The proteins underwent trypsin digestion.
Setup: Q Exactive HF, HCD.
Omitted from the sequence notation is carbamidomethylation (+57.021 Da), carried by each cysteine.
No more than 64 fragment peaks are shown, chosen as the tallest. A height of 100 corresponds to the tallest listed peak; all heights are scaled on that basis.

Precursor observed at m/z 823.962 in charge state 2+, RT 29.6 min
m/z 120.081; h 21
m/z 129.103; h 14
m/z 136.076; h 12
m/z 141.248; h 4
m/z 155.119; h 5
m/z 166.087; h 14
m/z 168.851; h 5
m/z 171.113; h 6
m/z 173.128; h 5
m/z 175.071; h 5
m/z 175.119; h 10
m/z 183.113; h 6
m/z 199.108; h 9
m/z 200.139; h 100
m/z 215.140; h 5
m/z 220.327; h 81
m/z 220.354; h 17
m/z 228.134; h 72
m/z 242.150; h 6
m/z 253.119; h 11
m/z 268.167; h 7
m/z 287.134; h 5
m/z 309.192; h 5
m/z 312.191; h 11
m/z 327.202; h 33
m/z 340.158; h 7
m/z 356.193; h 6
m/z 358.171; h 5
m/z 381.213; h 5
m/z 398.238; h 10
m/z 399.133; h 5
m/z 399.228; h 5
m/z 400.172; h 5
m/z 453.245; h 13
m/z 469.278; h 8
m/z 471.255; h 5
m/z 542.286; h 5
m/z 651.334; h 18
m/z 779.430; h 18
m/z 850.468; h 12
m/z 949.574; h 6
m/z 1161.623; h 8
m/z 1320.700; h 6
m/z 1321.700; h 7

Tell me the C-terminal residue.
F = phenylalanine.

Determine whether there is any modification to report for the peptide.
No, nothing to report.

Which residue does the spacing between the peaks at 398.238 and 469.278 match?
A residue mass of 71.037, that of alanine (A), matches the observed gap of 71.040.

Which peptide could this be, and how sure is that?
NIVAANTIAKPTISSF
Probability: 99%

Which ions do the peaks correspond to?
Imm-F	120.081
y1	166.087
int. VA	171.113
int. SS	175.071
int. PT	199.108
a2	200.139
int. TI	215.140
b2	228.134
int. VAA	242.150
y2	253.119
int. ANT	287.134
b3-H2O	309.192
int. PTI	312.191
b3	327.202
int. VAAN	356.193
int. AANT	358.171
b4-NH3	381.213
b4	398.238
b5	469.278
y6	651.334
y7	779.430
y8	850.468
y11-NH3	1161.623
y13	1320.700
y13 M+1	1321.700

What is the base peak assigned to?
Ion: a2. m/z: 200.139. Corresponds to the first 2 residues (NI), charge 1+, minus CO.